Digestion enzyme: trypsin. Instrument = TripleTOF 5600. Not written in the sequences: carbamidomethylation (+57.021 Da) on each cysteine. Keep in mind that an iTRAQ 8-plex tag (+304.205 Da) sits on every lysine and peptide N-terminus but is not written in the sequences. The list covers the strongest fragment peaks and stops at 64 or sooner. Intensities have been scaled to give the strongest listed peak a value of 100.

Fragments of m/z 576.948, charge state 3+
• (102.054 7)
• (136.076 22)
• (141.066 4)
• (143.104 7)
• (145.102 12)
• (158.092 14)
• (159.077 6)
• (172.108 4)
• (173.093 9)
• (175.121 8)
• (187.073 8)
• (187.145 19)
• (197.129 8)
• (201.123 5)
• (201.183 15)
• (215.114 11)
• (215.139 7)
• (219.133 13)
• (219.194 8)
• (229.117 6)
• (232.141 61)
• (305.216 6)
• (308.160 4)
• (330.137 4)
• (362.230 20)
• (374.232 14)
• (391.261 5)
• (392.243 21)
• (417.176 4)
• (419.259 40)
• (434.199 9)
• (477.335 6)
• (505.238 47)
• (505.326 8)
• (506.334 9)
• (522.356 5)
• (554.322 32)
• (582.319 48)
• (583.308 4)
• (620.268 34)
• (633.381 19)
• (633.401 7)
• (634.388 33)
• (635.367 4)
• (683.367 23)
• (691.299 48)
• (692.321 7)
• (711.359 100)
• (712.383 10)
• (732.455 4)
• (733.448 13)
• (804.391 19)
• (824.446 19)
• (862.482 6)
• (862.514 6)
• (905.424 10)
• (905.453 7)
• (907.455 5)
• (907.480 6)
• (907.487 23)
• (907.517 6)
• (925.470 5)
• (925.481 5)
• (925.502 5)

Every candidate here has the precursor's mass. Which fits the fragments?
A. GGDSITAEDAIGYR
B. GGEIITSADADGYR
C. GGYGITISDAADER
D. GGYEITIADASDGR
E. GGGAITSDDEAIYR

D
A count of matched b and y ions gives 3 for A, 3 for B, 4 for C, 14 for D and 3 for E.

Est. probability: 0.99
Annotation: b4 = 711.359 | y2 = 232.141 | y7 = 691.299 | b3 = 582.319 | y5 = 505.238 | b2 = 419.259 | y6 = 620.268 | a3 = 554.322 | a4 = 683.367 | Y immonium = 136.076 | b1 = 362.230 | internal-IT-CO = 187.145 | b5 = 824.446 | y8 = 804.391 | y1-NH3 = 158.092 | y2-NH3 = 215.114 | y9 = 905.424 | y4 = 434.199 | internal-IT-H2O = 197.129 | y1 = 175.121 | internal-AD = 187.073 | internal-IT = 215.139 | E immonium = 102.054 | b6-H2O = 907.480 | internal-AS = 159.077 | b6 = 925.502 | a2 = 391.261 | y3-NH3 = 330.137 | y4-NH3 = 417.176 | internal-AS-H2O = 141.066